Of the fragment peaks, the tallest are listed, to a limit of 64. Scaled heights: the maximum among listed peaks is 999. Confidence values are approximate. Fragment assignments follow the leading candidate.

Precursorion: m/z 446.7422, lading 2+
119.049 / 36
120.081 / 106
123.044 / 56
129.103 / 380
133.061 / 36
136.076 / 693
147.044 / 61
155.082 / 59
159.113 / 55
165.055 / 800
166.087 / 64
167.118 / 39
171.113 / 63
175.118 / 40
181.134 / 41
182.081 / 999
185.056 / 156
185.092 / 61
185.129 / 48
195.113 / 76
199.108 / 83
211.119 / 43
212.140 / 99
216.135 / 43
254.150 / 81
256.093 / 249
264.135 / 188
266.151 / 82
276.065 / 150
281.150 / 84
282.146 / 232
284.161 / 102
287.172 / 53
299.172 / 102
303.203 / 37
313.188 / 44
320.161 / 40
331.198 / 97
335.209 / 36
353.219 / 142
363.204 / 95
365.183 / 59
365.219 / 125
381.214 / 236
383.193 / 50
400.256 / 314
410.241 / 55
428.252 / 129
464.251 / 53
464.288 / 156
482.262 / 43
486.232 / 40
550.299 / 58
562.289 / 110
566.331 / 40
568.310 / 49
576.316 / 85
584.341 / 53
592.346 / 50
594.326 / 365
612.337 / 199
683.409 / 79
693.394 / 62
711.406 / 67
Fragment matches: 182.081 -> y1 +Y, 281.150 -> y2 +V, 562.289 -> y5 +PPS, 331.198 -> b3 +KTT, 428.252 -> b4 +P, 612.337 -> b6 +PS, 711.406 -> b7 +V, 212.140 -> b2-H2O, 313.188 -> b3-H2O, 410.241 -> b4-H2O, 254.150 -> b5-H2O^2, 594.326 -> b6-H2O, 693.394 -> b7-H2O, 303.203 -> a3, 400.256 -> a4, 584.341 -> a6, 683.409 -> a7, 264.135 -> PPS-H2O internal, 266.151 -> PSV-H2O internal, 282.146 -> PPS internal, 284.161 -> PSV internal, 381.214 -> PPSV internal, 383.193 -> TPPS internal, 136.076 -> Y immonium
Peptide matches:
1. KTTPPSVY (0.99)
PTMs: none; Calculated monoisotopic mass: 891.4702 Da; Explained intensity: 53%; Bond coverage: 4 of 7; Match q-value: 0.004

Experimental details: The sample was taken from Caenorhabditis elegans. Sample conditions: strain: syp-4::ha(ie29); gfp::cosa-1(meIs8); genotype: HA-tagged SYP-4, GFP-tagged COSA-1; material: meiotic nuclei from germline; time: young adult (48 hours after L1); medium: peptone-enriched nematode growth medium with E. coli OP50; treatment: bait: anti-HA antibody (SYP-4::HA); extract: anti-HA immunoprecipitation, in-gel digestion. Proteins were digested with chymotrypsin.